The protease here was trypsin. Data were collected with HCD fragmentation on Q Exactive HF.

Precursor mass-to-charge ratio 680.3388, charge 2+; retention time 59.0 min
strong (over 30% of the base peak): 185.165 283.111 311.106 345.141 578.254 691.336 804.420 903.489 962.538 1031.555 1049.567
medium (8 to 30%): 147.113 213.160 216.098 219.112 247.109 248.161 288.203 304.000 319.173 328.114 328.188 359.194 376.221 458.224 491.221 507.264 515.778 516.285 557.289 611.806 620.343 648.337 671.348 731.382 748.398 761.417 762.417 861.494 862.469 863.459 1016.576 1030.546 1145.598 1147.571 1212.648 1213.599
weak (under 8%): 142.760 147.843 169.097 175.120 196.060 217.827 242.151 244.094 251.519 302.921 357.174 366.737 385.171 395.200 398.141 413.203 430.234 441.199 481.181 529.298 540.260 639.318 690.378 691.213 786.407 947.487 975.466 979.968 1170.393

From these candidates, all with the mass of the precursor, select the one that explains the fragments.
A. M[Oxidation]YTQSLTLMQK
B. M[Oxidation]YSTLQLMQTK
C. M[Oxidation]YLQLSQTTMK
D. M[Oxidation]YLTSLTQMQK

Pick B, M[Oxidation]YSTLQLMQTK. The b and y ions that match come to 5 for A, 12 for B, 4 for C and 5 for D.

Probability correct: 0.99
Identified fragments:
y1	147.113
b2-CH4SO	247.109
y2	248.161
a2	283.111
b2	311.106
y3-NH3	359.194
y3	376.221
b3	398.141
internal STLQ	430.234
b4-H2O	481.181
y4	507.264
y9-H2O++	516.285
y5	620.343
precursor-CH4SO++	648.337
y6-NH3	731.382
y6	748.398
y7	861.494
y8	962.538
y9-H2O	1031.555
y9	1049.567
y10	1212.648